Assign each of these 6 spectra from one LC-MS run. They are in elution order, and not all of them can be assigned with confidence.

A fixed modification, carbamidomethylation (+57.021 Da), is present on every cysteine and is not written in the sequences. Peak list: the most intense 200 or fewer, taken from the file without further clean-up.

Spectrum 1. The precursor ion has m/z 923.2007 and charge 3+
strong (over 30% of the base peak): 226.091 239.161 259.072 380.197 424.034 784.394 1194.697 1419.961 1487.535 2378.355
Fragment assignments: 1194.697 y22^2+; 380.197 b3 +EHL
Candidate peptides:
1. EHLGLALALKVPFFIVVSKVDLCAK	weak, 60%

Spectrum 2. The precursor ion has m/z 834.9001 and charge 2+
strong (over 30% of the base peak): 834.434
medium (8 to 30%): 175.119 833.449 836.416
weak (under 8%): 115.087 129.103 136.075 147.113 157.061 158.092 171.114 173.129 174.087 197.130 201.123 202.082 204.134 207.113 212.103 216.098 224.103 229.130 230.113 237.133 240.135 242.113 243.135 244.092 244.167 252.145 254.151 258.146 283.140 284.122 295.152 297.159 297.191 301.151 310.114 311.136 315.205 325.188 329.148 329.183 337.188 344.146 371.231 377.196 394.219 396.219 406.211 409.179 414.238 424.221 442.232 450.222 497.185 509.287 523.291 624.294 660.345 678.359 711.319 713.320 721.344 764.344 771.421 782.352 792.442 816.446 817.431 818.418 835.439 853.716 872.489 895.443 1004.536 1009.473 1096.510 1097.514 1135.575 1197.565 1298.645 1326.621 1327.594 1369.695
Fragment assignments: 147.113 y1 +K; 450.222 y4 +SSE; 624.294 y6 +SS; 711.319 y7 +S; 782.352 y8 +A; 895.443 y9 +L; 1009.473 y10 +N; 1096.510 y11 +S; 1197.565 y12 +T; 1326.621 y13 +E; 230.113 b3 +AAS; 129.103 y1-H2O; 258.146 y2-H2O; 764.344 y8-H2O; 212.103 b3-H2O; 325.188 b4-H2O; 115.087 a2; 1097.514 y11 M+1
Candidate peptides:
1. AASLETSNLASSSSSEK	very strong, 99%
Theoretical neutral mass: 1667.7850 Da | Bonds covered: 11 of 16

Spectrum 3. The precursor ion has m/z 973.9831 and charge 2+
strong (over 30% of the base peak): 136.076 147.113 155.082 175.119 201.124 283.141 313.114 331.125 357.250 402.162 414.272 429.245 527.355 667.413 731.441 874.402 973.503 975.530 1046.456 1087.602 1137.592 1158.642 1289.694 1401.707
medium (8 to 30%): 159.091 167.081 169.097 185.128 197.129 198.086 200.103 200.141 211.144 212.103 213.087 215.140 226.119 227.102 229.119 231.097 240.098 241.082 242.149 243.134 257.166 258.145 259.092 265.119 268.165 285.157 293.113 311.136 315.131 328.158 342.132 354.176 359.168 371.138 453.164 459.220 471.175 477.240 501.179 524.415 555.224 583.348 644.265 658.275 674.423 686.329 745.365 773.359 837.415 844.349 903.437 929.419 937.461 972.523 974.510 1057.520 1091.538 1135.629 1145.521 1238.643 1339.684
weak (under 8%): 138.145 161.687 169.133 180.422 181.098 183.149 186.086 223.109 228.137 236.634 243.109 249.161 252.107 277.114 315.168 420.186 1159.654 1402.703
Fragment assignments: 147.113 y1 +K; 357.250 y3 +PL; 414.272 y4 +G; 527.355 y5 +L; 674.423 y6 +F; 731.441 y7 +G; 1158.642 y11; 1289.694 y12 +M; 331.125 b3 +DSQ; 402.162 b4 +A; 658.275 b6 +QQ; 313.114 b3-H2O; 268.165 LGP internal; 285.157 NLG internal; 315.131 AEN internal; 1159.654 y11 M+1
Candidate peptides:
1. DSQAQQMAENLGFLGPLK	very strong, 99%
Theoretical neutral mass: 1945.9568 Da | Bonds covered: 10 of 17

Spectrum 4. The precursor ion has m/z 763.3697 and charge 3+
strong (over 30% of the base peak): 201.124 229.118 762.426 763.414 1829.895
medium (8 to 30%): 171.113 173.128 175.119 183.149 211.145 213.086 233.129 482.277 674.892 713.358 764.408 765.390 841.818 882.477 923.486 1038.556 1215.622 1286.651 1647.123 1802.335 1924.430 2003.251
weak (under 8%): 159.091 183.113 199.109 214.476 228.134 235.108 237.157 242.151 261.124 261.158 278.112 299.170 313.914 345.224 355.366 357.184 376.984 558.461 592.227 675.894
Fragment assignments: 175.119 y1 +R; 345.224 y3 +LG; 882.477 y8; 1286.651 y12; 1829.895 y16; 229.118 b2 +DL; 233.129 y4-NH3^2+; 201.124 a2; 171.113 GL internal; 199.109 TP internal; 261.124 PY internal; 159.091 imm. W
Candidate peptides:
1. DLETPPYWAAFDTGLEHLGR	strong, 90%
Theoretical neutral mass: 2287.0909 Da | Bonds covered: 6 of 19

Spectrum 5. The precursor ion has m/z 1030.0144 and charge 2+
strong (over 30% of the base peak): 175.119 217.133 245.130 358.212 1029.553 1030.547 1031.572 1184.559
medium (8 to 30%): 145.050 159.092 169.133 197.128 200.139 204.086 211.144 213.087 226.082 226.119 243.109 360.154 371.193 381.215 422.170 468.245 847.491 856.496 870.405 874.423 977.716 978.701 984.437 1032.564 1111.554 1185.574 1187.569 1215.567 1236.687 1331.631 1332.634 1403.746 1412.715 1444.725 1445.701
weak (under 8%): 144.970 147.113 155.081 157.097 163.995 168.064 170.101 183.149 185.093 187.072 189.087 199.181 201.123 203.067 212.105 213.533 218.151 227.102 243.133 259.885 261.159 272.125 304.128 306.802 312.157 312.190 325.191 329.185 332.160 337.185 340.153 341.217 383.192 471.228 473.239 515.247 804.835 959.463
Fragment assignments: 147.113 y1 +K; 218.151 y2 +A; 381.215 y3 +Y; 870.405 y7; 984.437 y8 +N; 1184.559 y10 +SI; 1331.631 y11 +F; 1444.725 y12 +L; 157.097 b2 +VG; 371.193 b4 +VD; 468.245 b5 +P; 200.139 y2-H2O; 201.123 y2-NH3; 1445.701 b13-NH3; 272.125 GVD internal; 312.157 VDP internal; 358.212 PFL internal; 360.154 DPF internal; 473.239 DPFL internal; 159.092 imm. W; 1332.634 y11 M+1
Candidate peptides:
1. VGVDPFLFSINSWESYAK	very strong, 99%
Theoretical neutral mass: 2058.0098 Da | Bonds covered: 11 of 17

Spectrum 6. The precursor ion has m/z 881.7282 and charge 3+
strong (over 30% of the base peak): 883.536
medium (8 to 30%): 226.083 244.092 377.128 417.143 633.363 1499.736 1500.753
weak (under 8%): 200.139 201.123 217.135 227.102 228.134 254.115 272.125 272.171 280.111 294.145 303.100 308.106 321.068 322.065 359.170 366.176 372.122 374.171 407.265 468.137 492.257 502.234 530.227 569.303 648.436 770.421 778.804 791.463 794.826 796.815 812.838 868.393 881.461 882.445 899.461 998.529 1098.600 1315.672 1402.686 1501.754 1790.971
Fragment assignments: 407.265 y3 +FLK; 633.363 y5 +PE; 770.421 y6 +H; 899.461 y7 +E; 998.529 y8 +V; 1315.672 y11 +SMV; 303.100 b2 +(ac)-ME; 417.143 b3 +N; 530.227 b4 +L; 502.234 a4; 254.115 PSS-H2O internal; 272.125 PSS internal; 366.176 VEH internal; 374.171 PEF internal; 468.137 FCC internal
Candidate peptides:
1. (ac)-MENLFCCFPSSMVVEHPEFLK	very strong, 99%
Theoretical neutral mass: 2642.1678 Da | Bonds covered: 9 of 20

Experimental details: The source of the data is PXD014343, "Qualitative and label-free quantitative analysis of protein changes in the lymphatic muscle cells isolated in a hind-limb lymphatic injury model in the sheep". Sample source (organism): Ovis aries. Conditions of this sample: material: primary lymphatic muscle cells (cultured); medium: DMEM high glucose with 10% fetal bovine serum; pooling: cells pooled from three sheep by leg of origin. Digestion of the proteins employed trypsin. The instrument in this experiment was Q Exactive.